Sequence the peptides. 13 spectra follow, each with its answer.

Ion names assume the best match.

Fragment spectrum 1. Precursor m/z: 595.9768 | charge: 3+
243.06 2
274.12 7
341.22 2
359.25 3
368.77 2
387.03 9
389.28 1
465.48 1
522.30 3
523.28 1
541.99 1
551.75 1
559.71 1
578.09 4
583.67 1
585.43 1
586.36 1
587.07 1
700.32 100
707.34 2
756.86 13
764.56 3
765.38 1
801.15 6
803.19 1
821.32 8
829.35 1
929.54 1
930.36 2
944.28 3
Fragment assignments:
* 274.12 = b3
* 387.03 = b4
* 700.32 = y12²⁺
* 756.86 = y13²⁺
* 801.15 = y7
* 821.32 = y14²⁺
Peptide call: SGEIPIPYKPDVDVEK, highly likely
PTMs: none
Error: -6.2 ppm
Intensity explained: 77%

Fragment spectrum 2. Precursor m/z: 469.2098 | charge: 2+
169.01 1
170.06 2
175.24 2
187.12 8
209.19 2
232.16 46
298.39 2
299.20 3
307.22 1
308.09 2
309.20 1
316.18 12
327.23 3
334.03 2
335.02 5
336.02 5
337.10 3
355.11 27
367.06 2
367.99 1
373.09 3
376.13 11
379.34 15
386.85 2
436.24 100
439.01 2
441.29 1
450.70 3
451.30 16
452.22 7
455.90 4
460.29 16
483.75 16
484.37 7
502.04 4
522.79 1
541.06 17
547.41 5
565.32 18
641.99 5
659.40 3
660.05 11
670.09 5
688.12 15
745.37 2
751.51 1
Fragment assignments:
* 170.06 = b2-NH3
* 175.24 = y1
* 187.12 = b2
* 232.16 = y2
* 355.11 = b3-H2O
* 373.09 = b3
* 376.13 = y6²⁺
* 379.34 = y3
* 436.24 = y4
* 460.29 = precursor-H2O²⁺
* 547.41 = y5-H2O
* 565.32 = y5
* 745.37 = b7-H2O
Peptide call: EGWEGFGR, almost certain
PTMs: none
Error: -4.2 ppm
Intensity explained: 61%

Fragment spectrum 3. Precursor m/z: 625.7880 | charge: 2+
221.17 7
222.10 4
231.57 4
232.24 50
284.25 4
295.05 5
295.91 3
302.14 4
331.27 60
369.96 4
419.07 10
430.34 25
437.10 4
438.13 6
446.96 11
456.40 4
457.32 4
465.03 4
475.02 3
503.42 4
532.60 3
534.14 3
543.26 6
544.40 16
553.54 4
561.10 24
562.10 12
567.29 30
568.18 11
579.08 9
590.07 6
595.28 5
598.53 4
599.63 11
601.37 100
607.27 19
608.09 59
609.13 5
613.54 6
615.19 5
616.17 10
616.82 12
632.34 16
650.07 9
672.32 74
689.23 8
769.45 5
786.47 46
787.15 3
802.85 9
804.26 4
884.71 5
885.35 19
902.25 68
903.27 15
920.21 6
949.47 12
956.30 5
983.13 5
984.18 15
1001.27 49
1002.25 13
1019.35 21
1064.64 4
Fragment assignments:
* 232.24 = y2
* 284.25 = b3-H2O
* 302.14 = b3
* 331.27 = y3
* 430.34 = y4
* 544.40 = y5
* 561.10 = b5-H2O or y11²⁺
* 601.37 = y6
* 616.82 = precursor-H2O²⁺
* 632.34 = b6-H2O
* 672.32 = y7
* 689.23 = b7-H2O
* 769.45 = y8-NH3
* 786.47 = y8
* 804.26 = b8-NH3
* 949.47 = y9
* 1019.35 = b10
* 1064.64 = y10
Peptide call: EGDYNAGNVVGR, almost certain
PTMs: none
Error: -5.8 ppm
Intensity explained: 49%

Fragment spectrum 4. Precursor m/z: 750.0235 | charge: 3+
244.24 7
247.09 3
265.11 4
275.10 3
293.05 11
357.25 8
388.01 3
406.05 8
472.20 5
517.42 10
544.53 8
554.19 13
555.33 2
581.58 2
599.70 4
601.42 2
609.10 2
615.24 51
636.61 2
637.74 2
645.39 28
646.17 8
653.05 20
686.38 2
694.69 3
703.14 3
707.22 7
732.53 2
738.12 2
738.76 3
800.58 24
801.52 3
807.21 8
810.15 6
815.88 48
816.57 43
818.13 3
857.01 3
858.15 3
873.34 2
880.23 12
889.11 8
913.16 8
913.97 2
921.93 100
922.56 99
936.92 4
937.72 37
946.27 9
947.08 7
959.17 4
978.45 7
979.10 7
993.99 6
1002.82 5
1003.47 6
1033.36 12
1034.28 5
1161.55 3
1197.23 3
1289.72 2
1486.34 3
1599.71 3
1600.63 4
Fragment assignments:
* 293.05 = b2
* 357.25 = y3
* 406.05 = b3
* 472.20 = y4
* 517.42 = y9²⁺
* 544.53 = b9²⁺ or y14³⁺
* 615.24 = y16³⁺
* 645.39 = y11²⁺
* 807.21 = y7
* 815.88 = y14²⁺
* 873.34 = y15²⁺
* 880.23 = b15-NH3²⁺ or b15-H2O²⁺
* 913.16 = y16-H2O²⁺ or y16-NH3²⁺
* 921.93 = y16²⁺
* 937.72 = b16-H2O²⁺ or b16-NH3²⁺
* 946.27 = b16²⁺
* 959.17 = b8
* 978.45 = y17²⁺
* 993.99 = b17-H2O²⁺
* 1002.82 = b17²⁺
* 1033.36 = y9
* 1034.28 = y9 13C
* 1161.55 = y10
Peptide call: EYIPDPEDKKPEGYDDIPK, almost certain
PTMs: none
Error: -4.3 ppm
Intensity explained: 54%

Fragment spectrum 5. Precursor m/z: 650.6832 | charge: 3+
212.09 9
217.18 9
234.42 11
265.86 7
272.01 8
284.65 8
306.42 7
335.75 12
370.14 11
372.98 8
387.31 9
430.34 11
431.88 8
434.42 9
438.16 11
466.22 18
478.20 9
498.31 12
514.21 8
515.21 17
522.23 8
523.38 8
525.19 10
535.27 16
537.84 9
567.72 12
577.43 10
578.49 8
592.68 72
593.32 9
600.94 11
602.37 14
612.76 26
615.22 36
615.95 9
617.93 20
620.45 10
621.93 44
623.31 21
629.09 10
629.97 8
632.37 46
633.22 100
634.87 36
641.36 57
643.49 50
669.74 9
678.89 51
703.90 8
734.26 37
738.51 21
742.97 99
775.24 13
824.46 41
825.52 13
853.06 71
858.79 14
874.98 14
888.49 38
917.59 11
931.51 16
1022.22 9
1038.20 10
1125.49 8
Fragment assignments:
* 434.42 = y7²⁺
* 438.16 = b9²⁺ or a5
* 466.22 = b5
* 592.68 = y16³⁺ or b17³⁺
* 621.93 = y17³⁺
* 623.31 = y5-H2O
* 641.36 = y5
* 643.49 = y11²⁺
* 678.89 = y12²⁺
* 738.51 = y6
* 742.97 = y13²⁺
* 824.46 = y14²⁺ or b16²⁺
* 853.06 = y15²⁺
* 888.49 = y16²⁺ or b17²⁺
Peptide call: SSAGYQAPLHAEPIKPQR, almost certain
PTMs: none
Error: +8.1 ppm
Intensity explained: 45%

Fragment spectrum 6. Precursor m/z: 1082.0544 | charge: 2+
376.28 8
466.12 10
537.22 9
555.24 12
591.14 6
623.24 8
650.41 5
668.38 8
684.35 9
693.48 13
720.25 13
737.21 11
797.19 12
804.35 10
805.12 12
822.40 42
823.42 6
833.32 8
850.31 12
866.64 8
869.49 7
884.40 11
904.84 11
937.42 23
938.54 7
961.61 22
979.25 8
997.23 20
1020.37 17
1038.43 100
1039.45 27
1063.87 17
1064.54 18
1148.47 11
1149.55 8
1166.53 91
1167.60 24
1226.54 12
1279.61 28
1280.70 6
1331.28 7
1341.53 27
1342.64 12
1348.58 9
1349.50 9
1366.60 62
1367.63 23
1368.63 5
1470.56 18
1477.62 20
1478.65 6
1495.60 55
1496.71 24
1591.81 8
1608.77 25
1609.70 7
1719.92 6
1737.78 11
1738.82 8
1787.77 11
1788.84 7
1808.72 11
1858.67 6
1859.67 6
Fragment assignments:
* 376.28 = y4
* 537.22 = b6-H2O
* 555.24 = b6
* 650.41 = b7-H2O
* 668.38 = b7
* 693.48 = y7
* 797.19 = b8
* 804.35 = y8-H2O
* 822.40 = y8
* 823.42 = y8 13C
* 869.49 = y16²⁺
* 884.40 = b9
* 904.84 = y17²⁺
* 937.42 = y9
* 938.54 = y9 13C
* 961.61 = y18²⁺
* 997.23 = y19²⁺ or b10
* 1020.37 = y10-H2O
* 1038.43 = y10
* 1039.45 = y10 13C
* 1148.47 = y11-H2O
* 1149.55 = y11-H2O 13C
* 1166.53 = y11
* 1167.60 = y11 13C
* 1226.54 = b12
* 1279.61 = y12
* 1280.70 = y12 13C
* 1341.53 = b13
* 1342.64 = b13 13C
* 1348.58 = y13-H2O
* 1349.50 = y13-NH3
* 1366.60 = y13
* 1367.63 = y13 13C
* 1470.56 = b14
* 1477.62 = y14-H2O
* 1495.60 = y14
* 1496.71 = y14 13C
* 1591.81 = y15-NH3
* 1608.77 = y15
* 1609.70 = y15 13C
* 1719.92 = y16-H2O
* 1737.78 = y16
* 1738.82 = y16 13C
* 1787.77 = b17
* 1788.84 = b17 13C
* 1808.72 = y17
* 1858.67 = b18
* 1859.67 = b18 13C
Peptide call: GLALAEIESLKTDESTEASAK, almost certain
PTMs: none
Error: -0.5 ppm
Intensity explained: 85%

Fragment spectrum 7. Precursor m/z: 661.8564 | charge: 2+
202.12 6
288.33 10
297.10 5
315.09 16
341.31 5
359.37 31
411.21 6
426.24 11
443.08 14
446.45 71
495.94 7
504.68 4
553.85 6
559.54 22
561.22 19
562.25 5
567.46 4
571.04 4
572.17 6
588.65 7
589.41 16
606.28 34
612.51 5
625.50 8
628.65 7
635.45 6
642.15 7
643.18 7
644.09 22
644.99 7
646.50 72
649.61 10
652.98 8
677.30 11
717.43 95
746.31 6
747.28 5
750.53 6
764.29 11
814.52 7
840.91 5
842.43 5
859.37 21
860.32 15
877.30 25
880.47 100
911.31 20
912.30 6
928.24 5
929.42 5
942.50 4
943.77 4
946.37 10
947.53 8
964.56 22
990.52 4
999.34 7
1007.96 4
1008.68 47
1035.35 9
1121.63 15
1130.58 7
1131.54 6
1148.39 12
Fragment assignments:
* 202.12 = b2
* 288.33 = y2
* 297.10 = b3-H2O
* 315.09 = b3
* 341.31 = y3-H2O
* 359.37 = y3 or y7²⁺
* 426.24 = b4-NH3
* 443.08 = b4
* 446.45 = y4
* 559.54 = y5
* 561.22 = y10²⁺
* 589.41 = b5-NH3
* 606.28 = b5
* 646.50 = y6
* 652.98 = precursor-H2O²⁺
* 677.30 = b6
* 717.43 = y7
* 746.31 = b7-H2O
* 764.29 = b7
* 859.37 = b8-H2O
* 877.30 = b8
* 880.47 = y8
* 946.37 = b9-H2O
* 964.56 = b9
* 990.52 = y9-H2O
* 1008.68 = y9
* 1035.35 = b10
* 1121.63 = y10
* 1130.58 = b11-H2O
* 1148.39 = b11
Peptide call: SNLQYASLSALR, almost certain
PTMs: none
Error: -0.6 ppm
Intensity explained: 75%

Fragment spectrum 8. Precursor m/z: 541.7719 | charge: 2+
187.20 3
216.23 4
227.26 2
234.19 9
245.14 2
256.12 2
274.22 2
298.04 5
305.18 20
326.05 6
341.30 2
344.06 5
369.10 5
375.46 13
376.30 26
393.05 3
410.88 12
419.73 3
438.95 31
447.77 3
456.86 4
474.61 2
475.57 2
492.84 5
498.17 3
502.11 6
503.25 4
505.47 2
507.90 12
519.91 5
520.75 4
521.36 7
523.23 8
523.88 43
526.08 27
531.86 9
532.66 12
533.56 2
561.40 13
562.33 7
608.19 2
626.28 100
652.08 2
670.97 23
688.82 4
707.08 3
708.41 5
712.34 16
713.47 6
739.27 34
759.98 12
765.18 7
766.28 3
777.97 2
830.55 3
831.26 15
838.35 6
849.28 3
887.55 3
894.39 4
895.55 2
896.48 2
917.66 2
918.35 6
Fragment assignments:
* 234.19 = y2
* 245.14 = b2
* 305.18 = y3
* 326.05 = b3-H2O
* 344.06 = b3
* 376.30 = y4
* 410.88 = y8-H2O²⁺
* 521.36 = y5-H2O
* 526.08 = b5-H2O
* 532.66 = precursor-H2O²⁺
* 608.19 = y6-H2O
* 626.28 = y6
* 739.27 = y7
* 831.26 = b8-H2O
* 838.35 = y8
* 849.28 = b8
* 918.35 = b9-H2O
Peptide call: EDVLSYAASK, almost certain
PTMs: none
Error: +0.1 ppm
Intensity explained: 49%

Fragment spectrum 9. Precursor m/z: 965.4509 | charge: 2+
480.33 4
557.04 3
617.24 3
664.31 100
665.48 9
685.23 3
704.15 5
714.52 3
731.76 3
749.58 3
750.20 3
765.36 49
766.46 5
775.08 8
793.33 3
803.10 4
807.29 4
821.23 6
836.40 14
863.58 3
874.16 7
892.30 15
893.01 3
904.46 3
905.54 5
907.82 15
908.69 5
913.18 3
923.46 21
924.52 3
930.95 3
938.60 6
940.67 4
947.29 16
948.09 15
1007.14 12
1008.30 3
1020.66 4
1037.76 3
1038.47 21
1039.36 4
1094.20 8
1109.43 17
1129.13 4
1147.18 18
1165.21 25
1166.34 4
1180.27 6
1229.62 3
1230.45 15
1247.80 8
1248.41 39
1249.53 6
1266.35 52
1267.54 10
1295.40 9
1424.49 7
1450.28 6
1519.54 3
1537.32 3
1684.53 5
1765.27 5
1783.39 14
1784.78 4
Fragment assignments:
* 480.33 = y4
* 617.24 = b6-H2O
* 664.31 = y6
* 665.48 = y6 13C
* 750.20 = b7
* 765.36 = y7
* 766.46 = y7 13C
* 793.33 = a8
* 803.10 = b8-H2O
* 821.23 = b8
* 836.40 = y8
* 874.16 = b9-H2O
* 892.30 = b9
* 923.46 = y9
* 924.52 = y9 13C
* 1007.14 = b10
* 1008.30 = b10 13C
* 1038.47 = y10
* 1039.36 = y10 13C
* 1094.20 = b11
* 1109.43 = y11
* 1147.18 = b12-H2O
* 1165.21 = b12
* 1166.34 = b12 13C
* 1248.41 = b13-H2O
* 1249.53 = b13-H2O 13C
* 1266.35 = b13
* 1267.54 = b13 13C
* 1295.40 = y13
* 1424.49 = y14
* 1519.54 = b16-H2O
* 1684.53 = b17
* 1783.39 = b18
Peptide call: VSFTAEDAADSATPSSFVK, almost certain
PTMs: none
Error: -6.8 ppm
Intensity explained: 74%

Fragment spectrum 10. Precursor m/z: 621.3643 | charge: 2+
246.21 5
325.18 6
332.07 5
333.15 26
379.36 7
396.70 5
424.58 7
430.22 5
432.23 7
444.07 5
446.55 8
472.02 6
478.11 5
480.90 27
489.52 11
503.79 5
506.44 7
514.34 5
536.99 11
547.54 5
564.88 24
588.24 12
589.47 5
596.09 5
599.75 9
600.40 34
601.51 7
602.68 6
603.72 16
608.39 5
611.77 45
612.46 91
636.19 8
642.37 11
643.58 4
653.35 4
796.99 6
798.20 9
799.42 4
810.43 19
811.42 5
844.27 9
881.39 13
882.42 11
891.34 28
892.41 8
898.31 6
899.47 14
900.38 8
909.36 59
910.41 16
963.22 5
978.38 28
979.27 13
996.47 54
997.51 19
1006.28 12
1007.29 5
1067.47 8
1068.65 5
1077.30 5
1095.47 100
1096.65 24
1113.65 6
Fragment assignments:
* 246.21 = y2
* 325.18 = b3-H2O
* 333.15 = y3
* 432.23 = y4
* 444.07 = b4
* 514.34 = y9²⁺
* 564.88 = y10²⁺
* 600.40 = b5
* 601.51 = b5 13C
* 612.46 = precursor-H2O²⁺
* 642.37 = y6
* 810.43 = b7
* 811.42 = b7 13C
* 899.47 = y8
* 900.38 = y8 13C
* 909.36 = b8
* 910.41 = b8 13C
* 996.47 = b9
* 997.51 = b9 13C
* 1095.47 = b10
* 1096.65 = b10 13C
Peptide call: (ac)-ATQTRPLVSVK, almost certain
PTMs: acetylation on the N-terminus
Error: +0.1 ppm
Intensity explained: 57%

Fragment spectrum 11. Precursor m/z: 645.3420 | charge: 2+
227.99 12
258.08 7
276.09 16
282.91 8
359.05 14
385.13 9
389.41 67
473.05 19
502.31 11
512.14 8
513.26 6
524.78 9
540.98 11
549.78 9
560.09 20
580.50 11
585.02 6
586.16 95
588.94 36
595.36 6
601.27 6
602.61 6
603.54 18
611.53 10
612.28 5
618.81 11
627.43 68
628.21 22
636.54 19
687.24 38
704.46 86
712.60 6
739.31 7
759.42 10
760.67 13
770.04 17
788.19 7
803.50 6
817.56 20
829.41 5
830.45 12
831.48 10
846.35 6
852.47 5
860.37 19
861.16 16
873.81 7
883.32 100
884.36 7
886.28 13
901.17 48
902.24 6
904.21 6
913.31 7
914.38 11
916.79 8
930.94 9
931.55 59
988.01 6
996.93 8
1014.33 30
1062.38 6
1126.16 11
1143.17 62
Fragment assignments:
* 227.99 = b2
* 258.08 = y2-H2O
* 276.09 = y2
* 359.05 = b3
* 389.41 = y3
* 473.05 = b4
* 502.31 = y4
* 586.16 = b5
* 588.94 = y10²⁺
* 603.54 = y5
* 636.54 = precursor-H2O²⁺
* 687.24 = b6
* 704.46 = y6
* 788.19 = b7
* 817.56 = y7
* 883.32 = b8-H2O
* 901.17 = b8
* 902.24 = b8 13C
* 914.38 = y8-NH3
* 931.55 = y8
* 1014.33 = b9
* 1062.38 = y9
Peptide call: (ac)-ANMNITTILEK, almost certain
PTMs: acetylation on the N-terminus
Error: -0.2 ppm
Intensity explained: 59%

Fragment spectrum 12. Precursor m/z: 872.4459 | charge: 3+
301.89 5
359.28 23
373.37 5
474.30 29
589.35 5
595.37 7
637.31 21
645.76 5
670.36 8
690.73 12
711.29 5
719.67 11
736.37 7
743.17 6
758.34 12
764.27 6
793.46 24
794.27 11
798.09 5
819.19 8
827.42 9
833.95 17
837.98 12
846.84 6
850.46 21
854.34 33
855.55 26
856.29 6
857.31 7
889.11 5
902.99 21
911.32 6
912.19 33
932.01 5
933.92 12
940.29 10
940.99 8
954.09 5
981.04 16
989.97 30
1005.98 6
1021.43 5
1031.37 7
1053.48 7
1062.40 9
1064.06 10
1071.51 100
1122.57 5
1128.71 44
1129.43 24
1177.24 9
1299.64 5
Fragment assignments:
* 359.28 = y3
* 373.37 = b3
* 474.30 = y4
* 589.35 = y11²⁺
* 637.31 = y5
* 670.36 = b12²⁺
* 736.37 = y6
* 793.46 = y7
* 794.27 = y7 13C
* 833.95 = b15²⁺
* 850.46 = y8
* 902.99 = b17-H2O²⁺
* 912.19 = b17²⁺
* 940.99 = b18²⁺
* 981.04 = b19-H2O²⁺
* 989.97 = b19²⁺
* 1071.51 = b20²⁺
* 1128.71 = b21²⁺
Peptide call: TRDPQILDTLDAVLDVGGVYDPSR, almost certain
PTMs: none
Error: -3.1 ppm
Intensity explained: 58%

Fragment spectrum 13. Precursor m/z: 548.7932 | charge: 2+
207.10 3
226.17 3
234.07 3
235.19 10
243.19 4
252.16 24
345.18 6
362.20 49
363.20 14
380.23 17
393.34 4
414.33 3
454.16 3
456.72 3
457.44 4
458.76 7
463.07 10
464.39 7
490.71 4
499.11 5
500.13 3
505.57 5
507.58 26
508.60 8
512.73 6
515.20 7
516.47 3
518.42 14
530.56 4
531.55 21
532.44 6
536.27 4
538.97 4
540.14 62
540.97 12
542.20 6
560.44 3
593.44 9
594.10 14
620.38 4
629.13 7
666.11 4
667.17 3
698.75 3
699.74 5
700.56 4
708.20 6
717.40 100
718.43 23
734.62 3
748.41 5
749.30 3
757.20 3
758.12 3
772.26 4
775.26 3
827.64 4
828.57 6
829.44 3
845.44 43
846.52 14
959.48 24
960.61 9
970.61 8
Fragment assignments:
* 234.07 = b2-H2O
* 235.19 = b2-NH3
* 252.16 = b2
* 362.20 = b3-H2O
* 380.23 = b3
* 393.34 = y3
* 464.39 = y4
* 540.14 = precursor-H2O²⁺
* 620.38 = y6
* 717.40 = y7
* 718.43 = y7 13C
* 845.44 = y8
* 846.52 = y8 13C
* 959.48 = y9
* 960.61 = y9 13C
Peptide call: HNQPGVAAFR, almost certain
PTMs: none
Error: +13.2 ppm
Intensity explained: 57%

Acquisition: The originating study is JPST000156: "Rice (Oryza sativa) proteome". Taxonomy: Oryza sativa. Shotgun proteogenomics of undifferentiated cultured rice cells to build a proteome database that maps peptides to the rice genome and finds novel gene features. Tryptic digests were analysed unfractionated or after strong cation exchange or isoelectric focusing fractionation. Tryptic digests of cultured rice cell proteins, optionally fractionated by SCX or IEF; nanoLC-MS/MS on an LTQ Orbitrap hybrid ion trap-orbitrap. The proteins underwent trypsin digestion. The instrument used was LTQ Orbitrap. Fragments were measured at unit resolution, so match them within 0.5 m/z.